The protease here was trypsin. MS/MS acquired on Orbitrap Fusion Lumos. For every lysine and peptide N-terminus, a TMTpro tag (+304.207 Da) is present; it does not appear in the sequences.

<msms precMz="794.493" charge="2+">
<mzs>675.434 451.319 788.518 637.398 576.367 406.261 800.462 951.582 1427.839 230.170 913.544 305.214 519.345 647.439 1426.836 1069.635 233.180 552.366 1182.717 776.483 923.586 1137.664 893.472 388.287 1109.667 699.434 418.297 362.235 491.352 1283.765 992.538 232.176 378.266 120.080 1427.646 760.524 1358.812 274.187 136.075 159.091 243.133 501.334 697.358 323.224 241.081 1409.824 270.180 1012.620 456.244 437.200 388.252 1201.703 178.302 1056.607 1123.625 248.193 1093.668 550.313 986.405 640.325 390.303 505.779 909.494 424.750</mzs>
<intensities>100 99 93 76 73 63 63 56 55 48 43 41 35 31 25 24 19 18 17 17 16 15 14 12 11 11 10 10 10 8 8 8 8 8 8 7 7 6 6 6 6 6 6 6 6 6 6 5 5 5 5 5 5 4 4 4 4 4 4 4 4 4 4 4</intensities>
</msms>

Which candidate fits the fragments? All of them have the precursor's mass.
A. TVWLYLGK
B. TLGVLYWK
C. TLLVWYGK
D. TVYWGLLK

B - TLGVLYWK. Compare the matched b and y ions: 4 for A, 14 for B, 6 for C and 4 for D.

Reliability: 99%
Annotated peaks: y1 451.319; y2 637.398; y3 800.462; y4 913.544; y5 1012.620; y6 1069.635; y7 1182.717; b1 406.261; b2 519.345; b3 576.367; b4 675.434; b5 788.518; b6 951.582; b7 1137.664; b2-H2O 501.334; a1 378.266; a2 491.352; a4 647.439; a5 760.524; a6 923.586; a7 1109.667; LGV internal 270.180; imm(Y) 136.075; imm(W) 159.091; whole tag 305.214